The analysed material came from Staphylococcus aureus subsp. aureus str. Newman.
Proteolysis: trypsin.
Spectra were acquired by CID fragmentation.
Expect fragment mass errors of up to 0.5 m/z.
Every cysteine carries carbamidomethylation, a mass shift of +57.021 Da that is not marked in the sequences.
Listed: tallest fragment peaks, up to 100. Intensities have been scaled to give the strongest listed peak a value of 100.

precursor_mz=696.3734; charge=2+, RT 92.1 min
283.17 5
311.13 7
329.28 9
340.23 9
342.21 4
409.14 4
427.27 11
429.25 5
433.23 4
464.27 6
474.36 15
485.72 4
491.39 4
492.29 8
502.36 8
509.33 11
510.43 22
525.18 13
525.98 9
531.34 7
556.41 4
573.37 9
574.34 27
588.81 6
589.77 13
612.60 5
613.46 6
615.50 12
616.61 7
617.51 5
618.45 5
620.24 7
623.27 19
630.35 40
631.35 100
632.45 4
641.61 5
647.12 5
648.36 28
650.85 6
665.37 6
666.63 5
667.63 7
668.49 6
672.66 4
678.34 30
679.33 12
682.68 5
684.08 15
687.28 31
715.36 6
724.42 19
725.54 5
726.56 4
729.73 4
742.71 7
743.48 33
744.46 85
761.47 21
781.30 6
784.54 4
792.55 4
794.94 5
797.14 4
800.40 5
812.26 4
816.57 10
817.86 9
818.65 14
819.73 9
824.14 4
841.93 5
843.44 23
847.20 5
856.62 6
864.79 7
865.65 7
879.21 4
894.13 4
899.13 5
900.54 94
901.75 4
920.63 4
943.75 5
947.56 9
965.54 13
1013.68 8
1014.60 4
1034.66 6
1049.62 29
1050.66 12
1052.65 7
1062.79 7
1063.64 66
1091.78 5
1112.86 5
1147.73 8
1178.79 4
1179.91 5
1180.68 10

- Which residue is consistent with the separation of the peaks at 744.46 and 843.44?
  The match is valine (V): gap 98.98, residue mass 99.07.

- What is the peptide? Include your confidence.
  AGSIYGVIGFSGAGK(+8)
Match confidence: 99%

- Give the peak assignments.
  283.17 = y3, 311.13 = b4-H2O, 329.28 = b4, 340.23 = y4, 427.27 = y5, 464.27 = a5, 474.36 = b5-H2O, 492.29 = b5, 531.34 = b6-H2O, 556.41 = y6-H2O, 574.34 = y6, 630.35 = b7-H2O, 631.35 = y7, 648.36 = b7, 687.28 = parent-H2O²⁺, 743.48 = b8-H2O, 744.46 = y8, 761.47 = b8, 800.40 = b9-H2O, 843.44 = y9, 900.54 = y10, 947.56 = b10-H2O, 965.54 = b10, 1034.66 = b11-H2O, 1052.65 = b11, 1063.64 = y11, 1180.68 = b13

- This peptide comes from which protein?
  Methionine import ATP-binding protein MetN 2 (metN2, Q99VG8), residues 30 to 44.

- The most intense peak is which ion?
  The ion at m/z 631.35 is y7, corresponding to the last 7 residues (GFSGAGK), charge 1+.